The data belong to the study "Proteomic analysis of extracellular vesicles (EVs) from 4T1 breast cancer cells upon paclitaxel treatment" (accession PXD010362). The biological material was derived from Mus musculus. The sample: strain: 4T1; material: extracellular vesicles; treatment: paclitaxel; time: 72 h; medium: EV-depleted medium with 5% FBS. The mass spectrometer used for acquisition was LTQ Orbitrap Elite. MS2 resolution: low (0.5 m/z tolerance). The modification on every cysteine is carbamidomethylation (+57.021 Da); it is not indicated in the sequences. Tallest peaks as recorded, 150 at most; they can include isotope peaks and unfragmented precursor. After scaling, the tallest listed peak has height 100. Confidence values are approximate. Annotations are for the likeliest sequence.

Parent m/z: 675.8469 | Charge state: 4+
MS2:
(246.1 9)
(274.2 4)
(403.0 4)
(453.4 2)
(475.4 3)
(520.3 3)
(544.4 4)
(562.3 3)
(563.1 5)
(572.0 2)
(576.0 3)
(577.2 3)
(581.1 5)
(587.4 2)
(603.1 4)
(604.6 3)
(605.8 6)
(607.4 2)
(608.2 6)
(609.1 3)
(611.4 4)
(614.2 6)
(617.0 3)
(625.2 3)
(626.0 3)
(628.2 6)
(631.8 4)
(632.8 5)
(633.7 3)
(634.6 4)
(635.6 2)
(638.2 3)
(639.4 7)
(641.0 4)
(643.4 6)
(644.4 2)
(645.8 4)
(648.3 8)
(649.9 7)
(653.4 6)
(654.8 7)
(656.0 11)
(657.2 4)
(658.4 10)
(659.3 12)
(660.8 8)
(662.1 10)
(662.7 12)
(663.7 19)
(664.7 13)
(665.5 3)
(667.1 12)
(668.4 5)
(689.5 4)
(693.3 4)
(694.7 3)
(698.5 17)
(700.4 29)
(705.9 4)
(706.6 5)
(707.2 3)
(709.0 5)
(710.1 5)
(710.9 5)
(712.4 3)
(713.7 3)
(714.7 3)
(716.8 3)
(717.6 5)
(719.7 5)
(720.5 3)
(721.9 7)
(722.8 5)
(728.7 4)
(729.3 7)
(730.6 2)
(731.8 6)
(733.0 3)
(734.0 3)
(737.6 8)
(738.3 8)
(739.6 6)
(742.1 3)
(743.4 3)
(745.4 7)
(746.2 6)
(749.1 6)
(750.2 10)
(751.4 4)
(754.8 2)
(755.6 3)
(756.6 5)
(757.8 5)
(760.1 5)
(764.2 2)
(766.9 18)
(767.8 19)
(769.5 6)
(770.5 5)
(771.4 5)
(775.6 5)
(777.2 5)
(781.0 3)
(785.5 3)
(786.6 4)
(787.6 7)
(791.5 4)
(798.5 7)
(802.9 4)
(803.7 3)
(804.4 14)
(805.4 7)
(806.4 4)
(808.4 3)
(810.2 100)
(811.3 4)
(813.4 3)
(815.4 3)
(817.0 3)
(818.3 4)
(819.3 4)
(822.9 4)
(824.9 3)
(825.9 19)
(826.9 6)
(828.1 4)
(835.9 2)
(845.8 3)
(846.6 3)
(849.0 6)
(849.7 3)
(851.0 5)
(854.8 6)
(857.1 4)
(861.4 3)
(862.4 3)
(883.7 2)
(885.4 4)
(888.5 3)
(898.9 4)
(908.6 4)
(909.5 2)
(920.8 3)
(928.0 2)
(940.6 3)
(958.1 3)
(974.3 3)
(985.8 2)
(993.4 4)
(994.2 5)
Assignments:
m/z 804.4: y7
m/z 861.4: y8 +G
m/z 662.7: y18^3
m/z 700.4: y19^3 +I
m/z 766.9: y21^3 +SL
m/z 810.2: y22^3 +E
m/z 274.2: b2 +CI
m/z 246.1: a2
m/z 825.9: y15-17^2 or y15-18^2
m/z 805.4: y7 13C
Plausible peptides:
1. CIESLIAVFQKYSGKDGNNTQLSK, probability 0.95
Intensity explained: 24%; Bond coverage: 6 of 23; Source protein: Protein S100-A11 (S100a11, P50543); Species: Mus musculus